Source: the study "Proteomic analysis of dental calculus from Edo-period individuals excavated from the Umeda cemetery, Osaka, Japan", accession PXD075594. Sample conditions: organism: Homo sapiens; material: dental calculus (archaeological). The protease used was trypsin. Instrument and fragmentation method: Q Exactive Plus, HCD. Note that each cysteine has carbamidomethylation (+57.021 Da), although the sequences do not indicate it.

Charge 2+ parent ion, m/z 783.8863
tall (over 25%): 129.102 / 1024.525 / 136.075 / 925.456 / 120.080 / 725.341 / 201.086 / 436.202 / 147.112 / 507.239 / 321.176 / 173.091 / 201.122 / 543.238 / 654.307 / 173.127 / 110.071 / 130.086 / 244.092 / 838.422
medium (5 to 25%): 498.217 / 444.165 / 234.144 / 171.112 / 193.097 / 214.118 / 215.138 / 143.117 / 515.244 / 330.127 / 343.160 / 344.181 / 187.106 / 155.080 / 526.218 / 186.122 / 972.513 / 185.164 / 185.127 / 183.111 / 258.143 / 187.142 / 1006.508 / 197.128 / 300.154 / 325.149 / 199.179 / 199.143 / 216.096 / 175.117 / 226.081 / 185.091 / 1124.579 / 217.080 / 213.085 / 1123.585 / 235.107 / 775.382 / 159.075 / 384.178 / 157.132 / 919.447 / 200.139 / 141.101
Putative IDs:
1. AEENVVSIAFADSSK, 0.99
Modifications: none | Theoretical neutral mass: 1565.7573 Da | Precursor error: +0.5 ppm | Intensity explained: 72% | Bond coverage: 13 of 14 | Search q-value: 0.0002 | Observed mass: 1565.758 Da
Marked peaks: y1 at 147.11; y2 at 234.14; y3 at 321.18; y4 at 436.20; y5 at 507.24; y6 at 654.31; y7 at 725.34; y8 at 838.42; y9 at 925.46; y10 at 1024.53; y11 at 1123.59; b2 at 201.09; b3 at 330.13; b4 at 444.17; b5 at 543.24; y1-H2O at 129.10; y1-NH3 at 130.09; y10-H2O at 1006.51; a2 at 173.09; a5 at 515.24; internal IA-CO at 157.13; internal SI-CO at 173.13; internal SI-H2O at 183.11; internal IA at 185.13; internal NV-CO at 186.12; internal VS at 187.11; internal VV at 199.14; internal SI at 201.12; internal NV at 214.12; internal EN-CO at 216.10; internal EN-H2O at 226.08; internal EN at 244.09; internal ENV-H2O at 325.15; internal ENV at 343.16; imm(F) at 120.08; y11 iso1 at 1124.58